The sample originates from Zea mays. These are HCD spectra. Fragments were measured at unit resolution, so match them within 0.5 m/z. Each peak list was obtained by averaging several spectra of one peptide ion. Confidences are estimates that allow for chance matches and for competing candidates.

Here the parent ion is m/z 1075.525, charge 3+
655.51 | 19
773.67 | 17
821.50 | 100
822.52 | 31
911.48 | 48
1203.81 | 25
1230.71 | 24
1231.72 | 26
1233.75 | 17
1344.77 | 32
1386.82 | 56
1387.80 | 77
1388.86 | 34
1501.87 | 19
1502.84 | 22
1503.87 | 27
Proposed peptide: ERQALLEYNLNSSELGSSNQGILM[Oxidation]SGQNR (60%)
Labelled peaks: {"y7": 821.50, "y7 13C": 822.52, "b10": 1230.71, "y11": 1233.75, "b11": 1344.77, "b13-NH3": 1501.87, "b13-NH3 13C": 1502.84}